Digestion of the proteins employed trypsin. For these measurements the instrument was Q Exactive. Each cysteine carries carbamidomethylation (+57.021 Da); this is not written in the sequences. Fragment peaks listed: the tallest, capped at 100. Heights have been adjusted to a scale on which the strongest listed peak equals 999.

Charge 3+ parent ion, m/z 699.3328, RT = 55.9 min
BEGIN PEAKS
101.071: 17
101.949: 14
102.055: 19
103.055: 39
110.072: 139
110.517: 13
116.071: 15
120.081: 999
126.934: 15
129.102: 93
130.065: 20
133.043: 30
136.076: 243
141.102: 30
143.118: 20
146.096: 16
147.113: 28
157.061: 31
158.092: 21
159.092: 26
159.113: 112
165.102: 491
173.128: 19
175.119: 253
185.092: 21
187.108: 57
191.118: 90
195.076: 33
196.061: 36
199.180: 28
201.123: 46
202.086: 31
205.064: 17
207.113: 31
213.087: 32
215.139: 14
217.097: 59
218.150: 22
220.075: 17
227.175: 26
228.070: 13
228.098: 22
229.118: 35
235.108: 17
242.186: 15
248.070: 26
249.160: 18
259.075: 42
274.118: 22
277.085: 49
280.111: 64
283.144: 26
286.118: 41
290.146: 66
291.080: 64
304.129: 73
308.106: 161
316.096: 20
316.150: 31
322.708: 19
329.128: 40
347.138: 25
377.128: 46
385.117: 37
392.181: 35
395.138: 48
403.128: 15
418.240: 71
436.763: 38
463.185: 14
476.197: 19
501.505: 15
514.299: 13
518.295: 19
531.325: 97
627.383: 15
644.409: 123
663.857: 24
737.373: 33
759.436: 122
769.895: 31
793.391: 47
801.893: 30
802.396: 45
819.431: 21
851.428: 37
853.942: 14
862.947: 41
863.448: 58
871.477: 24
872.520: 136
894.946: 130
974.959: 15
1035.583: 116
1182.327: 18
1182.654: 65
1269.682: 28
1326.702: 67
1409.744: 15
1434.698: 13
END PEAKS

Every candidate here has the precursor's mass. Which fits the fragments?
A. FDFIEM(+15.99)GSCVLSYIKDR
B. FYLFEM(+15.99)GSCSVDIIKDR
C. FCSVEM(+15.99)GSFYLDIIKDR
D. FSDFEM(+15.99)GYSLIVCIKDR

Answer C: FCSVEM(+15.99)GSFYLDIIKDR.

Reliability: 99%
Interpreted peaks:
102.055  imm E
120.081  imm F
133.043  imm C(cam)
136.076  imm Y
158.092  y1-NH3
159.113  int. SV-CO
175.119  y1
187.108  int. SV
199.180  int. II-CO
201.123  int. VE-CO
205.064  int. M(+15.99)G
207.113  int. SF-CO
217.097  int. SF-H2O
220.075  int. CS-CO
227.175  int. II
229.118  int. VE
235.108  int. SF
242.186  int. IK
248.070  int. CS
259.075  int. EM(+15.99)-H2O
277.085  int. EM(+15.99)
280.111  a2
290.146  y2
308.106  b2
316.150  int. SVE
322.708  y5++
329.128  int. CSV-H2O
347.138  int. CSV
377.128  b3-H2O
392.181  int. YLD
395.138  b3
418.240  y3
436.763  y7++
463.185  int. SVEM(+15.99)
476.197  b4-H2O
514.299  y4-NH3
518.295  y8++
531.325  y4
627.383  y5-NH3
644.409  y5
663.857  y11++
737.373  y12++
759.436  y6
769.895  y13-CH4SO++
801.893  y13++
802.396  y13++ iso1
819.431  y14-CH4SO++
851.428  y14++
862.947  y15-CH4SO++
863.448  y15-CH4SO++ iso1
872.520  y7
894.946  y15++
974.959  y16++
1035.583  y8
1182.654  y9
1269.682  y10
1326.702  y11
1409.744  y12-CH4SO